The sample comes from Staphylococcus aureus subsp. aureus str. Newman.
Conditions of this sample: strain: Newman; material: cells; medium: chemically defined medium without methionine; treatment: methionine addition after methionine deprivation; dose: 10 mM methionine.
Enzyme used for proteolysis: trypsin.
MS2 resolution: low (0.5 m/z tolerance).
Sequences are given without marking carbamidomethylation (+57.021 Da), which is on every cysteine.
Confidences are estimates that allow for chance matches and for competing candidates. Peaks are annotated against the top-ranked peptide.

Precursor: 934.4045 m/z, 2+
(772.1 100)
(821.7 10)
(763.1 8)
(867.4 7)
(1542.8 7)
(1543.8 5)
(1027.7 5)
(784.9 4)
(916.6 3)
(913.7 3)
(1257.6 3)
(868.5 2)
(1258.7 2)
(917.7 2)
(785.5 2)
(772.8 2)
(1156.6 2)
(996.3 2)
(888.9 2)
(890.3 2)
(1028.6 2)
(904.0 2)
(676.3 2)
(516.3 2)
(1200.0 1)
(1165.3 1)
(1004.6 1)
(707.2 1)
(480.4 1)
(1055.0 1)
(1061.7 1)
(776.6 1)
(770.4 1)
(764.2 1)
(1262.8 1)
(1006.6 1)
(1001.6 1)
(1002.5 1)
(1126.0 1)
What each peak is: 867.4 (y7), 1027.7 (y8 +C), 1156.6 (y9 +E), 1257.6 (y10 +T), 1542.8 (y13 +PGM), 772.1 (y13²⁺), 821.7 (y14²⁺ +V), 763.1 (y13-H2O²⁺), 868.5 (y7 iso1), 1028.6 (y8 iso1), 1258.7 (y10 iso1), 1543.8 (y13 iso1)
Best match: (+26)-ISVPGMTECPNCGEYK
Assignment confidence: very likely, 85%
Theoretical neutral mass: 1866.7950 Da | Precursor error: -0.3 ppm | Cleavages seen: 6 of 15 | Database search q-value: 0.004 | Neutral mass: 1866.794 Da